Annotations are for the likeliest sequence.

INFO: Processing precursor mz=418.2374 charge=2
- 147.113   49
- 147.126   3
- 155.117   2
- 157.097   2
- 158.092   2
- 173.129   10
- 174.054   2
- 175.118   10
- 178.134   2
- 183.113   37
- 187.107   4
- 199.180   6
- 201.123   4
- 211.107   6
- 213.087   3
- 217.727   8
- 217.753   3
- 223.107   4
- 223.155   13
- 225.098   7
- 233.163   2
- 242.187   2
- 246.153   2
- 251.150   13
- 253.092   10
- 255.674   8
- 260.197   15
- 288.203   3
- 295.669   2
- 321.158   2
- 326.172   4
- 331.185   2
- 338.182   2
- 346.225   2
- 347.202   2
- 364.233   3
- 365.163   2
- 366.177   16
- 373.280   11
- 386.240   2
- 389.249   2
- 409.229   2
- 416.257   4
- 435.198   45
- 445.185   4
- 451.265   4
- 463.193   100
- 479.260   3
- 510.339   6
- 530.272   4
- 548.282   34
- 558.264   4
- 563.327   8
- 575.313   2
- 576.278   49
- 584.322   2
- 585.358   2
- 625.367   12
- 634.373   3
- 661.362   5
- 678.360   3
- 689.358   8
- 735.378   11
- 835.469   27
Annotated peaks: y1 147.113, y2 260.197, y3 373.280, y4 510.339, y4^2 255.674, y5 625.367, b2 211.107, b4 463.193, b5 576.278, b6 689.358, y2-H2O 242.187, b4-H2O 445.185, b5-H2O 558.264, a2 183.113, a4 435.198, a5 548.282, a6 661.362, parent-H2O^2 409.229, parent 835.469, internal-HL-CO 223.155, internal-DH-CO 225.098, internal-HL 251.150, internal-DH 253.092, internal-HLI 364.233, internal-DHL 366.177, internal-DHLI 479.260
Best hit: [Gln->pyro-Glu]-QVDHLIK (prob. 0.99)
Formula: C38H62N10O11 | Calculated monoisotopic mass: 834.4600 Da | Precursor mass error: +0.4 ppm | Explained intensity: 79% | Cleavages seen: 5 of 6 | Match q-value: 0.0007 | Source protein: FAST kinase domain-containing protein 4 (TBRG4, Q969Z0) | Protein positions: 71-77

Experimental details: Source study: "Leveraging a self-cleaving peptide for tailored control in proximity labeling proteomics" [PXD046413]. The sample is from Homo sapiens. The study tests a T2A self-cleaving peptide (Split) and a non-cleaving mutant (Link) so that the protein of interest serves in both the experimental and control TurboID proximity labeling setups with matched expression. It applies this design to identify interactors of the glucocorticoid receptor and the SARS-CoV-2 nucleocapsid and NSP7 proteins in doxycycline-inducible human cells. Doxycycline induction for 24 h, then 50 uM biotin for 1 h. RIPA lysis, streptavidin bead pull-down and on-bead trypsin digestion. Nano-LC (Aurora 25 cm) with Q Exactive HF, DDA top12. Conditions of this sample: material: cells; extract: streptavidin pull-down of biotinylated proteins. Proteins were digested with trypsin. Instrument used: Q Exactive HF. Peaks come from MaxQuant's processed lists, in which most multiply charged fragments are given as 1+.